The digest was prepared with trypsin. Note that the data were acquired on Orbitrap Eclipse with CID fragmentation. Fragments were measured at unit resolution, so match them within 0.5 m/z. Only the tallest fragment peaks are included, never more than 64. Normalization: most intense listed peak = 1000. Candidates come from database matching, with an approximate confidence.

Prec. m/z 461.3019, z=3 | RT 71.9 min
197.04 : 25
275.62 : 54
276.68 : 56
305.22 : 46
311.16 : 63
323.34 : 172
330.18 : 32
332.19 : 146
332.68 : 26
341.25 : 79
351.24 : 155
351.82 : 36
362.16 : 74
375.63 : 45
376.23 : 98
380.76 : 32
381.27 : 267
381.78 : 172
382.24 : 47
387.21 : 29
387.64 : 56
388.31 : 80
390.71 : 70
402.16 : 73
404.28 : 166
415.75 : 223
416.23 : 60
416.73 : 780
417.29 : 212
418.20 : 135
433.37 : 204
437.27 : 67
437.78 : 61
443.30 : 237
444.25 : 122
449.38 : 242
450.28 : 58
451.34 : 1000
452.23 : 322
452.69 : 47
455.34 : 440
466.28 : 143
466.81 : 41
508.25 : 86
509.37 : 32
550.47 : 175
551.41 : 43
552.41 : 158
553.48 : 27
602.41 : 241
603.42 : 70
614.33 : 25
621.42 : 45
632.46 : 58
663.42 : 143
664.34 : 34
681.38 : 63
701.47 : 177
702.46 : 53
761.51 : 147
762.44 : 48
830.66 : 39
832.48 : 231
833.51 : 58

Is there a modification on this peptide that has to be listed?
Yes. Modification entry: a TMTpro tag on the N-terminus and a TMTpro tag on K7.

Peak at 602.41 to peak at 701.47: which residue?
They sit 99.06 apart, and that matches valine (V) (residue mass 99.07).

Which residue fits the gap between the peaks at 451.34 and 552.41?
Observed difference: 101.07. Matching residue: threonine (T). Residue mass: 101.05.

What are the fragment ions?
451.34 = y1 +K(tmtpro), 552.41 = y2 +T, 681.38 = y3 +E, 341.25 = y3^2, 390.71 = y4^2 +V, 602.41 = b3 +(tmtpro)-LAI, 701.47 = b4 +V, 351.24 = b4^2, 830.66 = b5 +E, 415.75 = b5^2, 466.28 = b6^2 +T, 433.37 = y1-H2O, 663.42 = y3-H2O, 381.78 = y4-H2O^2, 455.34 = parent-H2O^3, 452.23 = y1+i, 553.48 = y2+i, 603.42 = b3+i, 702.46 = b4+i

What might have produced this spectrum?
(tmtpro)-LAIVETK(tmtpro), almost certain

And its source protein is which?
assimilatory sulfite reductase (ferredoxin) (J4032_10965, A0ABY3WN98), residues 439 to 445; it is shared, with other genes numbering 1.

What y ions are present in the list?
y1, y2, y3 and y4.

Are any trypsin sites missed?
None present.